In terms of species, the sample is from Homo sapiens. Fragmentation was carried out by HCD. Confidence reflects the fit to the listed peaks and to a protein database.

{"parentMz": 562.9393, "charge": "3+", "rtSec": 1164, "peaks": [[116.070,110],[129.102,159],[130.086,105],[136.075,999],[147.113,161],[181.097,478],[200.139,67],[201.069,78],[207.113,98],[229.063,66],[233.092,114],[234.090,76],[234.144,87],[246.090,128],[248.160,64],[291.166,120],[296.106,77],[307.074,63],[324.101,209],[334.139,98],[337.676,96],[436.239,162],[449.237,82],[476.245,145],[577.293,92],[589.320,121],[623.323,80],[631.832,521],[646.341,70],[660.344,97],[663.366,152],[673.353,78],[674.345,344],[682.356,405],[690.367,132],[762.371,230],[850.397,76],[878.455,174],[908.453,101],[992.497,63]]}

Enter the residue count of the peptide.
Residue count: 15.

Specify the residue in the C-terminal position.
K, lysine.

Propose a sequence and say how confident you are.
  YC[+57.0215]TPTRPHPTGQGSK, 0.99

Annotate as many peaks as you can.
y1 (147.113), y2 (234.144), y3 (291.166), y5 (476.245), y6 (577.293), y7 (674.345), y7++ (337.676), y9 (908.453), y12++ (631.832), y13++ (682.356), y14++ (762.371), b2 (324.101), y1-H2O (129.102), y1-NH3 (130.086), y12-NH3++ (623.323), y13-H2O++ (673.353), a2 (296.106), int. PTRPH (589.320), imm Y (136.075)

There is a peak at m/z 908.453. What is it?
The signal at m/z 908.453 is annotated y9: the last 9 residues (PHPTGQGSK), charge 1+.